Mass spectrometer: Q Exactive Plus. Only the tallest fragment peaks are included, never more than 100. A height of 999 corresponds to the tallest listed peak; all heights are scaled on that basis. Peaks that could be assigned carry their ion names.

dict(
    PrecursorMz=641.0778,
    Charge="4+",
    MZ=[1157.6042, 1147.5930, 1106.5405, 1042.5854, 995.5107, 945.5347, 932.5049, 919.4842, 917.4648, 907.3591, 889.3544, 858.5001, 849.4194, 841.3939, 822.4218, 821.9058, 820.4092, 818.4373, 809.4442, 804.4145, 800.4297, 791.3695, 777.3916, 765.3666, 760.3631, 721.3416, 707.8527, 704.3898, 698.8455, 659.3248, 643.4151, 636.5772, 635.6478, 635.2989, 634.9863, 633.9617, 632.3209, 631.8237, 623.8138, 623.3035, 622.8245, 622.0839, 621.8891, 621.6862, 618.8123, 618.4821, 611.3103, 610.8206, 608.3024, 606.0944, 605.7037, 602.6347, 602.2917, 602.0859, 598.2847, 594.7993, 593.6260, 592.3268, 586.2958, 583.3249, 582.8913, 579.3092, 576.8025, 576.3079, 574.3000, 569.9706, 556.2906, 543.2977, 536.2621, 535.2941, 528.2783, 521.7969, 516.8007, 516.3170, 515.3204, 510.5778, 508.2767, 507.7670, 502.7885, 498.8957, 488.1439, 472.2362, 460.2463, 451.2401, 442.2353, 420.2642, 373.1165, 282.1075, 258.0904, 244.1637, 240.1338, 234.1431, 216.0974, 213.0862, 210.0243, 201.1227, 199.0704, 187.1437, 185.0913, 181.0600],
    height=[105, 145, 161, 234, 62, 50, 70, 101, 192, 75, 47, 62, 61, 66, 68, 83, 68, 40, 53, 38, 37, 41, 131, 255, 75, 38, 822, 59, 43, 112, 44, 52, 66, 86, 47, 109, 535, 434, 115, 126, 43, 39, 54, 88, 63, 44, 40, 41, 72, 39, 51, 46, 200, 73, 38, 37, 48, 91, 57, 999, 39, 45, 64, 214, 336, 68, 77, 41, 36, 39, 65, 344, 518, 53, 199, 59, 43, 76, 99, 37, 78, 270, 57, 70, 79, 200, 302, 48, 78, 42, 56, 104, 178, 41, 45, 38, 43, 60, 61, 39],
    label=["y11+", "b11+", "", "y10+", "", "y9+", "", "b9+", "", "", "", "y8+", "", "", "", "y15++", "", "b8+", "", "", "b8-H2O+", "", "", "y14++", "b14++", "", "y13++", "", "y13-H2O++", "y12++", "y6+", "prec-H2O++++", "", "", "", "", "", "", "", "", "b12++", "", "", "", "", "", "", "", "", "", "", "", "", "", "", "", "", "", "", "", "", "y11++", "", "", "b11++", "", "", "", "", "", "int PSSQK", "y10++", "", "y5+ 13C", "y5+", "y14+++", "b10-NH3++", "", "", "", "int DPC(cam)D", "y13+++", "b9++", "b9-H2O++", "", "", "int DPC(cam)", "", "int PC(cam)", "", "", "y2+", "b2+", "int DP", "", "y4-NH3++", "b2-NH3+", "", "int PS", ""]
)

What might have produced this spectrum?
SQKKTASSTLDPC(cam)DPSSQKPAISK
Conf.: 0.99

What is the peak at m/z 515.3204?
The m/z 515.3204 peak is y5+, meaning the last 5 residues (PAISK), charge 1+.

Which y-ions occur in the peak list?
y2, y5, y6, y8, y9, y10, y11, y12, y13, y14 and y15.

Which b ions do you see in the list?
b2, b8, b9, b11, b12 and b14.

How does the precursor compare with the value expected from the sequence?
With a calculated m/z of 641.0773, the error comes to +0.7 ppm.